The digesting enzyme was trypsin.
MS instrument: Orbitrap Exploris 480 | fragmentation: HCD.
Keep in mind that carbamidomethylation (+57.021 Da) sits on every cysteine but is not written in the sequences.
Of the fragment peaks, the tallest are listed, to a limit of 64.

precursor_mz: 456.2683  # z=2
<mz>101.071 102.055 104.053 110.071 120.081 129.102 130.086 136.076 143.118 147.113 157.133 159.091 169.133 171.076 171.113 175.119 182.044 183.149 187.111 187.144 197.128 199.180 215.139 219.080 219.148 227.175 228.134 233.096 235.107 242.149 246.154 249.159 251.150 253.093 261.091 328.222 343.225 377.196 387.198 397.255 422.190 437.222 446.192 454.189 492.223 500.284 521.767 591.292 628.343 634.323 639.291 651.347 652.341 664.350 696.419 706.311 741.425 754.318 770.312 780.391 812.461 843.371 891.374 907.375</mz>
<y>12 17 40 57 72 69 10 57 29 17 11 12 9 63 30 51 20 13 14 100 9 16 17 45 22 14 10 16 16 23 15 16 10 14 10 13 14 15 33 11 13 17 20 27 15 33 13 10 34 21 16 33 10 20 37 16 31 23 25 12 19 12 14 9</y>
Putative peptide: VALQIPDR
Probability: 99%
Formula: C40H70N12O12 | Bonds covered: 6 of 7 | Measured neutral mass: 910.522 Da
Labelled peaks: {"175.119": "y1 +R", "387.198": "y3 +PD", "500.284": "y4 +I", "628.343": "y5 +Q", "741.425": "y6 +L", "812.461": "y7 +A", "171.113": "b2 +VA", "143.118": "a2", "101.071": "immonium Q"}
Further peaks fit a co-eluting peptide: DM[+15.9949]TIHDFDMAR (3+, m/z 456.53): y2 246.154, y3 377.196, y4 492.223, y5 639.291, y6 754.318, y7 891.374